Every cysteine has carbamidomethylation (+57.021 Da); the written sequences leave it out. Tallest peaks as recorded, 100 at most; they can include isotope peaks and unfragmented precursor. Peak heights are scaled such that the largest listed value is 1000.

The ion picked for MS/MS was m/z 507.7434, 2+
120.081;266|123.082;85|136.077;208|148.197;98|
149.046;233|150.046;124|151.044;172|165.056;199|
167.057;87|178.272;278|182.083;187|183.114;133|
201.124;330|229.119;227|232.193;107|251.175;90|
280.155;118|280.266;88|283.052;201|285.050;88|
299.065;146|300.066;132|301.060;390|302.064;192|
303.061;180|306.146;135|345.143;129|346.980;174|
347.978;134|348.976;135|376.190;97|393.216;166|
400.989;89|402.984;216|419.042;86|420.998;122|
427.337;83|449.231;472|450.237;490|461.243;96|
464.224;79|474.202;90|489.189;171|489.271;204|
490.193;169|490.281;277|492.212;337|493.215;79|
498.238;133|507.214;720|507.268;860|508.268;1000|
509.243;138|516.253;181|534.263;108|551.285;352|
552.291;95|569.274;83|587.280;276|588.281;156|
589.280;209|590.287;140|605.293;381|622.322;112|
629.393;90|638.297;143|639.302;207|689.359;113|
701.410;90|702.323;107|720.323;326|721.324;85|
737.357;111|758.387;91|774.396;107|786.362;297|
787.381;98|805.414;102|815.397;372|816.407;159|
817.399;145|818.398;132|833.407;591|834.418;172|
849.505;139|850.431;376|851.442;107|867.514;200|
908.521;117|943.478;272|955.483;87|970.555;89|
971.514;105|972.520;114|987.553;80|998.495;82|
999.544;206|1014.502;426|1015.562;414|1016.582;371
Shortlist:
1. EVFGTADLY | confident, 99%
Formula: C47H67N9O16; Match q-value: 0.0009; Organism: Homo sapiens; Observed mass: 1013.472 Da; Residues whose order the peaks leave open: E1-V2
Fragment ions: 182.083 (y1), 639.302 (y6), 786.362 (y7), 229.119 (b2), 376.190 (b3), 534.263 (b5), 605.293 (b6), 720.323 (b7), 833.407 (b8), 393.216 (c3), 450.237 (c4), 551.285 (c5), 622.322 (c6), 737.357 (c7), 850.431 (c8), 280.155 (z2+H), 516.253 (b5-H2O), 587.280 (b6-H2O), 702.323 (b7-H2O), 815.397 (b8-H2O), 449.231 (c4-H), 201.124 (a2), 805.414 (a8), 306.146 (internal-FGT), 345.143 (internal-GTAD), 120.081 (immonium F), 136.077 (immonium Y), 552.291 (c5 isotope), 588.281 (b6-H2O isotope), 721.324 (b7 isotope), 816.407 (b8-H2O isotope), 834.418 (b8 isotope)

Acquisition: The sample material stems from Homo sapiens. The workflow contained no protease digestion step. Data were collected with EThcD fragmentation on Orbitrap Fusion Lumos.